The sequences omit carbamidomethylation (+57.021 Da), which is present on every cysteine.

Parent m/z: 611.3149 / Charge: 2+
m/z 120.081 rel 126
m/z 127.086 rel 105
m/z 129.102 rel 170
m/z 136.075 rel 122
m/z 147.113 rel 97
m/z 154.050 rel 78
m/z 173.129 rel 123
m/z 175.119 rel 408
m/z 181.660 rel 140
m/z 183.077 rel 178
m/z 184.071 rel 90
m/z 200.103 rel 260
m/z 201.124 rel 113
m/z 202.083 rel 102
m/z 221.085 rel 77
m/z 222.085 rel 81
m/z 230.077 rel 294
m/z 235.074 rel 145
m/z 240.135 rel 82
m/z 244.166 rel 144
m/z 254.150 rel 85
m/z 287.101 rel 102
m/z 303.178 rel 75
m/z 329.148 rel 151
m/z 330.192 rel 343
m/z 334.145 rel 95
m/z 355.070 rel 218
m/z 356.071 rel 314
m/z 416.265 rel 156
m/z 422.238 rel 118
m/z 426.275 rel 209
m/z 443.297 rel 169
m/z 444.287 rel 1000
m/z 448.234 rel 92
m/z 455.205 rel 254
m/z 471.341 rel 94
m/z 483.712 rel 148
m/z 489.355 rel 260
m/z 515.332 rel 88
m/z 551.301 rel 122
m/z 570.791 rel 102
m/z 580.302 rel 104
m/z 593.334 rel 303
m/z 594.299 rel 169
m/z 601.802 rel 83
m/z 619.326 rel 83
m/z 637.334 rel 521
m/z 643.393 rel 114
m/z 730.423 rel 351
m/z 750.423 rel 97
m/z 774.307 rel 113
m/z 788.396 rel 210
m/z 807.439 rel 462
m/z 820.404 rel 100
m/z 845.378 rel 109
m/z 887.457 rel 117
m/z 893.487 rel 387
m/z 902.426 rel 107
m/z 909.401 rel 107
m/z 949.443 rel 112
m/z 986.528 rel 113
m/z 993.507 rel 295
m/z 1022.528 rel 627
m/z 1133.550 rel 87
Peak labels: 175.119 y1+ +R | 303.178 y2+ +Q | 416.265 y3+ +L | 515.332 y4+ +V | 643.393 y5+ +Q | 730.423 y6+ +S | 893.487 y7+ +Y | 1022.528 y8+ +E | 200.103 b2+ +AQ | 329.148 b3+ +E | 1133.550 y9-NH3+ | 183.077 b2-NH3+ | 902.426 b8-NH3+ | 136.075 immonium Y
Peptide candidates:
* AQEYSQVLQR (confidence 0.99)
Modified residues: none
Molecular formula: C52H84N16O18
Calculated mass: 1220.6149 Da
Explained intensity: 26%
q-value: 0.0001
From protein: ESX-1 secretion-associated protein EspK (espK, P9WJC1)
Location: 32-41
Another precursor seems to contribute: NDGEGLGGTFQK/2 at m/z 611.79, with 147.113 y1+ | 230.077 b2+ | 287.101 b3+ | 422.238 y3+ | 637.334 y6+ | 807.439 y8+ | 993.507 y10+

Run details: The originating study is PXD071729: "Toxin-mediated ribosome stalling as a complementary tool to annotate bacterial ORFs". The sample material stems from Mycobacterium tuberculosis H37Rv. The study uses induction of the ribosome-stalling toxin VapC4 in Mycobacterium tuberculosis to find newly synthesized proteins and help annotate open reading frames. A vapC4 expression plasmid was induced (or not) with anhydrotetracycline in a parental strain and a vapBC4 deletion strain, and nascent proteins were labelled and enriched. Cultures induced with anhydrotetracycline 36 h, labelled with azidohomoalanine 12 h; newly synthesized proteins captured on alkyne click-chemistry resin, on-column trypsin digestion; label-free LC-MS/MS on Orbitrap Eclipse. Enzymatic digestion was performed using trypsin. Spectra were acquired on Orbitrap Eclipse.